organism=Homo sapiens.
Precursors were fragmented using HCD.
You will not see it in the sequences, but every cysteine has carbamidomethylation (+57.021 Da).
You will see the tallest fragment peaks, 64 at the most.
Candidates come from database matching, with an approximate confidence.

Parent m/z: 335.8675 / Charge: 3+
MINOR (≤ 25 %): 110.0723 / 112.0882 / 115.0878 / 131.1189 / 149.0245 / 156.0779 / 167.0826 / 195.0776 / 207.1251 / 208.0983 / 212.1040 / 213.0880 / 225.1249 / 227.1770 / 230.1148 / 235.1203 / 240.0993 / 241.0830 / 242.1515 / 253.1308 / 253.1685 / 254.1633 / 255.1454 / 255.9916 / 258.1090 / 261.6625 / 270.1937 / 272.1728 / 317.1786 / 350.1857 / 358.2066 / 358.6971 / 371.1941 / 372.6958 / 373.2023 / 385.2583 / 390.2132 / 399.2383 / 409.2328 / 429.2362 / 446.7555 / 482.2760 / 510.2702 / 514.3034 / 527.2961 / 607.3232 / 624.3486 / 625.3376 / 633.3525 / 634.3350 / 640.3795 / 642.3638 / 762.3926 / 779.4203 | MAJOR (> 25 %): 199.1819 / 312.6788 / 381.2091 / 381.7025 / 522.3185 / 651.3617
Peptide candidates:
1) LIQELRPH (99%)
Modified residues: none | Formula: C45H76N14O12 | Monoisotopic mass: 1004.5767 Da | Precursor mass error: +3.9 ppm | Matched intensity: 75% | Backbone bonds with an ion: 7 of 7 | Source protein: Ethanolamine kinase 2 (ETNK2, Q9NVF9) | Order not shown by the fragments: none
Matched peaks:
ion	m/z
y1	156.0779
y2	253.1308
y3	409.2328
y4	522.3185
y4²⁺	261.6625
y5	651.3617
y6	779.4203
y6²⁺	390.2132
y7²⁺	446.7555
b2	227.1770
y2-H2O	235.1203
y5-H2O	633.3525
y5-NH3	634.3350
y5-H2O²⁺	317.1786
y6-NH3	762.3926
y6-H2O²⁺	381.2091
y6-NH3²⁺	381.7025
a2	199.1819
int(QE-CO)	230.1148
int(QE-H2O)	240.0993
int(IQ)	242.1515
int(RP)	254.1633
int(QE)	258.1090
int(LR)	270.1937
int(IQE)	371.1941
int(ELR)	399.2383
int(QELR)	527.2961
H immonium	110.0723
R-NH3 immonium	112.0882